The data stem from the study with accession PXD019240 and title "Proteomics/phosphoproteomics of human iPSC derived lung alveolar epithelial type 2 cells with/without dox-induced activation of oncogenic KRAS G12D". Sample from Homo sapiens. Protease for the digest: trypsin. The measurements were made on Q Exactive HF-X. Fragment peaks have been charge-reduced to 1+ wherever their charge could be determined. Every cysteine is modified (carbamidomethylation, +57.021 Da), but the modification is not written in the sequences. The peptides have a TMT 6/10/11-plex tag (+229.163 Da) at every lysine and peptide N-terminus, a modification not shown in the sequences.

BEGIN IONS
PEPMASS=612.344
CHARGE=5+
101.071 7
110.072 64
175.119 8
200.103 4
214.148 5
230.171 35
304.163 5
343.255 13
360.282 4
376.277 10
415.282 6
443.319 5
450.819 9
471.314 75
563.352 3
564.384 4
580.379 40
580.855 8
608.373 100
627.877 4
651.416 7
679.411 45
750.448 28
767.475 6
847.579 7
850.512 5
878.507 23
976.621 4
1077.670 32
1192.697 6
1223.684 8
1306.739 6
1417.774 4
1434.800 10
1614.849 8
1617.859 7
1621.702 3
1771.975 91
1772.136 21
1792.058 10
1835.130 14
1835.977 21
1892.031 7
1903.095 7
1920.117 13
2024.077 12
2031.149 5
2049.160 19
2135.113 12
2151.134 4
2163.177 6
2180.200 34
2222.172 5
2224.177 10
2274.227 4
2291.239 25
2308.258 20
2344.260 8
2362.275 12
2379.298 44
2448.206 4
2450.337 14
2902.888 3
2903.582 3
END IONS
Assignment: LQHAAQMEQKQNDTENKK
Confidence: 99%
Mods: only the fixed ones
Elemental formula: C119[13C]16H225N33[15N]4O40S
Theoretical neutral mass: 3056.6848 Da
Backbone bonds with an ion: 16 of 17
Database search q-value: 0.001
Source protein: Inositol 1,4,5-trisphosphate-gated calcium channel ITPR3 (ITPR3, Q14573)
Protein positions: 93-110
Protein's organism: Homo sapiens
Neutral mass: 3056.684 Da
Residues whose order the peaks leave open: N16-K17
Explained peaks: y1 376.277 | y3 847.579 | y4 976.621 | y5 1077.670 | y6 1192.697 | y7 1306.739 | y8 1434.800 | y9 1792.058 | y10 1920.117 | y11 2049.160 | y12 2180.200 | y13 2308.258 | y14 2379.298 | y15 2450.337 | b1 343.255 | b2 471.314 | b3 608.373 | b4 679.411 | b5 750.448 | b6 878.507 | y8-NH3 1417.774 | y10-NH3 1903.095 | y11-H2O 2031.149 | y12-NH3 2163.177 | y13-NH3 2291.239 | y14-NH3 2362.275 | a2 443.319 | a3 580.379 | a4 651.416 | a6 850.512 | internal AQ 200.103 | imm Q 101.071 | imm H 110.072 | intact tag 230.171